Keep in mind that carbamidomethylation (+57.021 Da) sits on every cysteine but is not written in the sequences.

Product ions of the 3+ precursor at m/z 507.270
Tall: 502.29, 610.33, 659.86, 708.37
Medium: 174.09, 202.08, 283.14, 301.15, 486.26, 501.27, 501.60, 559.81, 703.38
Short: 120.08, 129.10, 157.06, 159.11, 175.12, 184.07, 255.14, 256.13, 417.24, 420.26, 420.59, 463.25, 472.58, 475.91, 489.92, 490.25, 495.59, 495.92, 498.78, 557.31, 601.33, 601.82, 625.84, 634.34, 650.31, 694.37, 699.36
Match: NSVTDGLQFIRNR (99%)
Modifications: none
Share of listed intensity explained: 79%
Measured neutral mass: 1518.788 Da
Order not shown by the fragments: G6-L7, Q8-N12
Assigned peaks: 120.08: immonium F | 174.09: a2 | 175.12: y1 | 184.07: b2-H2O | 202.08: b2 | 283.14: b3-H2O | 301.15: b3 | 417.24: y6++ | 501.27: precursor-H2O+++ | 501.60: precursor-NH3+++ | 502.29: y8++ | 559.81: y9++ | 601.33: y10-H2O++ | 601.82: y10-NH3++ | 610.33: y10++ | 659.86: y11++ | 694.37: y12-H2O++ | 703.38: y12++

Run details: Sample details: run type: standard. The peptide ions were fragmented by HCD. Source: synthetic peptides.